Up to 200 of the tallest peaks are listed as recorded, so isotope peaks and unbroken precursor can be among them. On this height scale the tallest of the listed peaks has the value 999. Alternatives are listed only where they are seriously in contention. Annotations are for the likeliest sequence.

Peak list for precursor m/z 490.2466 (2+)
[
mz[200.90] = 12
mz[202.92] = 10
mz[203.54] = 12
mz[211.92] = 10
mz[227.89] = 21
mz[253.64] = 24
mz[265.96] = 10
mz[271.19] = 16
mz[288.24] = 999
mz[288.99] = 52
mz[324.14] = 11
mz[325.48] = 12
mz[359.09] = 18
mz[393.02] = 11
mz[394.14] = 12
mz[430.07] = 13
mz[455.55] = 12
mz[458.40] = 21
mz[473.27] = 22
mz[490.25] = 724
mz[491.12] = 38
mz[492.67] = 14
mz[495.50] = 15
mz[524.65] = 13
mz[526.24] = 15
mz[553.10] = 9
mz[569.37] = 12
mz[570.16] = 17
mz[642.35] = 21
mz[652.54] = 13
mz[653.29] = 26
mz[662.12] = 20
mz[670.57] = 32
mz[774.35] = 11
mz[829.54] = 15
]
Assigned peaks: -
ID: unassigned
Observed mass: 978.479 Da

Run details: Organism: Arabidopsis thaliana. Experimental condition: genotype: DCS6 overexpression (YFP tag); treatment: immunoprecipitation bait DCS6 (YFP tag). For digestion, trypsin was used. Peptides were fragmented with HCD and the spectra were recorded on Orbitrap Fusion. Low-resolution MS/MS; allow 0.5 m/z on fragment masses.